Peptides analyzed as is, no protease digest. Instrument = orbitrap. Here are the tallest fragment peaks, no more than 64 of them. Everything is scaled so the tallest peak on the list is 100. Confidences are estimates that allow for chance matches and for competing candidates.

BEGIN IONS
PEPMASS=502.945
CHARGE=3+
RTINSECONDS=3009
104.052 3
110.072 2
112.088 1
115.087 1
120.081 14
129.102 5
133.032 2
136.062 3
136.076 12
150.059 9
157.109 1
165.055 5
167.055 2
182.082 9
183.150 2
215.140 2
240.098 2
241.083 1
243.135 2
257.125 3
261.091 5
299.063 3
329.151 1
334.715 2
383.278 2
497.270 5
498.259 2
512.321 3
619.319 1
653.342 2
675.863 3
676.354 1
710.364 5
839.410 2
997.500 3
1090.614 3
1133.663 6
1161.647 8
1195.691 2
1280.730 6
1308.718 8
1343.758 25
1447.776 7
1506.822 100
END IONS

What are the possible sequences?
RILEREGPRAFY (confidence 99%)

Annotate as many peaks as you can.
182.082  y1
329.151  y2
653.342  y5
710.364  y6
839.410  y7
498.259  y8^2
619.319  y10^2
675.863  y11^2
383.278  b3
512.321  b4
334.715  b5^2
1090.614  b9-NH3
1161.647  b10-NH3
1308.718  b11-NH3
497.270  parent-NH3^3
1506.822  parent
112.088  R-NH3 immonium
120.081  F immonium
136.076  Y immonium

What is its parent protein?
Mitochondrial adenyl nucleotide antiporter SLC25A23 (SLC25A23, Q9BV35), residues 324 to 335.

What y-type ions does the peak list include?
y1, y2, y5, y6, y7, y8, y10 and y11.

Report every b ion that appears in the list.
b3, b4 and b5.